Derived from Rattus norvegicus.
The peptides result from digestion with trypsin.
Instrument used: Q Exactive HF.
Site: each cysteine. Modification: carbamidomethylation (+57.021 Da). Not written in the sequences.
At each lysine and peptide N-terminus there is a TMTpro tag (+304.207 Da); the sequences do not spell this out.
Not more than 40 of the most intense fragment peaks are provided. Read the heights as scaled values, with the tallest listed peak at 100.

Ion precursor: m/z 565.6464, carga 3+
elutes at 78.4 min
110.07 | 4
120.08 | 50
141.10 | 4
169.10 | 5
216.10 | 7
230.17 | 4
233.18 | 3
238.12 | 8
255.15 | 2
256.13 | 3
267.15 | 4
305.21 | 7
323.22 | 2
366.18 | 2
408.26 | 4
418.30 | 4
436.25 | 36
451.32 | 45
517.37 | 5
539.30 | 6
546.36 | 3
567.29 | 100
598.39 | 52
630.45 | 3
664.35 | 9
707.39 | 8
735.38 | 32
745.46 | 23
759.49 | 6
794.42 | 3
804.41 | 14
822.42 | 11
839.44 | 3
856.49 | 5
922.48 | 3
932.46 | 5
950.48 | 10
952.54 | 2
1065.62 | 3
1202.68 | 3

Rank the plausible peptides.
MMPASQFFK - confident, 99%

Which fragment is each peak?
m/z 120.08: imm. F
m/z 141.10: int(PA-CO)
m/z 169.10: int(PA)
m/z 216.10: int(SQ)
m/z 238.12: int(PAS-H2O)
m/z 256.13: int(PAS)
m/z 305.21: intact tag
m/z 408.26: a1
m/z 436.25: b1
m/z 451.32: y1
m/z 539.30: a2
m/z 567.29: b2
m/z 598.39: y2
m/z 664.35: b3
m/z 707.39: a4
m/z 735.38: b4
m/z 745.46: y3
m/z 794.42: a5
m/z 804.41: b5-H2O
m/z 822.42: b5
m/z 856.49: y4-NH3
m/z 922.48: a6
m/z 932.46: b6-H2O
m/z 950.48: b6

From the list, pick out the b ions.
b1, b2, b3, b4, b5 and b6.

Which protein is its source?
Cytosolic 10-formyltetrahydrofolate dehydrogenase (Aldh1l1, P28037), residues 299 to 307 (not unique: other genes encoding it, 1).